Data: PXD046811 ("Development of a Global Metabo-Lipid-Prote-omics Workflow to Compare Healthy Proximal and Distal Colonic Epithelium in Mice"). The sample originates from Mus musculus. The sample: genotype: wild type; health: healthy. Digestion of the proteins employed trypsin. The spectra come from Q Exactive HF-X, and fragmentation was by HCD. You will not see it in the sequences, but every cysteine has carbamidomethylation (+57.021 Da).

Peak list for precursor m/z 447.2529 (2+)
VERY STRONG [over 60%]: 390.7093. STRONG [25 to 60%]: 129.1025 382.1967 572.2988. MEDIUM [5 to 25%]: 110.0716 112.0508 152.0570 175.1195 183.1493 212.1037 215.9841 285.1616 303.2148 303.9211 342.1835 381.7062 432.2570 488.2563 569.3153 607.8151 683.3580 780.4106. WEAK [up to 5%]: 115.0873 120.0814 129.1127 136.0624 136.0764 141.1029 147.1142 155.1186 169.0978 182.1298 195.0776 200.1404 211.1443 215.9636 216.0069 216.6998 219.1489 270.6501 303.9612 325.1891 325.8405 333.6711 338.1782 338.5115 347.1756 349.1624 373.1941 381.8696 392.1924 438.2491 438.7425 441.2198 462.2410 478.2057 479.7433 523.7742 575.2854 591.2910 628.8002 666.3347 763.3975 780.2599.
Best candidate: IPNHEKR (0.99)
Formula: C38H64N14O11
Precursor mass error: +3.7 ppm
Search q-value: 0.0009
Observed mass: 892.491 Da
Interpreted peaks: 390.7093: y6++, 382.1967: y6-NH3++, 780.4106: y6+, 683.3580: y5+, 175.1195: y1+, 569.3153: y4+, 303.2148: y2+, 342.1835: y5++, 110.0716: imm(H), 285.1616: y4++, 432.2570: y3+, 183.1493: a2+, 212.1037: internal PN, 381.7062: y6-H2O++, 333.6711: y5-NH3++, 211.1443: b2+, 438.7425: prec-NH3++, 478.2057: internal PNHE, 666.3347: y5-NH3+, 438.2491: prec-H2O++, 325.1891: b3+, 591.2910: b5+, 349.1624: internal PNH, 129.1127: imm(R), 462.2410: b4+